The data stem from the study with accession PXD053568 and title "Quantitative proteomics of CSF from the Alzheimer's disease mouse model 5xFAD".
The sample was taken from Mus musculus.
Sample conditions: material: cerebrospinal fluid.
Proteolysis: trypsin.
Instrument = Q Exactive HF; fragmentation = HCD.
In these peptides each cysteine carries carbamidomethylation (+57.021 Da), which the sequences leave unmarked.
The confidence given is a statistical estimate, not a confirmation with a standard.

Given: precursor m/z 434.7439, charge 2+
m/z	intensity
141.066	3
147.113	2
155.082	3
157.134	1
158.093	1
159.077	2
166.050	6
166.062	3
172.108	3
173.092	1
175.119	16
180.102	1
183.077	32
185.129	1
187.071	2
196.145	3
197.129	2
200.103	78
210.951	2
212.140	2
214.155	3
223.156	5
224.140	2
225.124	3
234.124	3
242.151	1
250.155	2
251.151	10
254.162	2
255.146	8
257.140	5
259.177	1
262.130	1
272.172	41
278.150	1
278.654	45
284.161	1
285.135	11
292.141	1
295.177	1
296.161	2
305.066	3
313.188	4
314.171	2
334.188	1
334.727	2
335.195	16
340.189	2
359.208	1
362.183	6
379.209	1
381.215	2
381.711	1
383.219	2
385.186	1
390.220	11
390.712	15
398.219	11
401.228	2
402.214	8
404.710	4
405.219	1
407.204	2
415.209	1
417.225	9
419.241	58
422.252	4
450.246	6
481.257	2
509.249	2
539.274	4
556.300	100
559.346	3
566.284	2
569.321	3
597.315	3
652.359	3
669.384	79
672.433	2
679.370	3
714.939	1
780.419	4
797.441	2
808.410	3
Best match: AQHIFPR [60%]
Observed mass: 867.473 Da
Identified fragments: y1-NH3 158.093, a2 172.108, y1 175.119, b2-NH3 183.077, b2 200.103, internal HI-CO 223.156, internal HI 251.151, y2-H2O 254.162, y2-NH3 255.146, y2 272.172, y5(2+) 335.195, internal QHI 379.209, y6-NH3(2+) 390.712, internal HIF 398.219, y3-H2O 401.228, y3-NH3 402.214, y3 419.241, a4 422.252, b4 450.246, a5 569.321, b5 597.315, y5-NH3 652.359, y5 669.384, y6-NH3 780.419, y6 797.441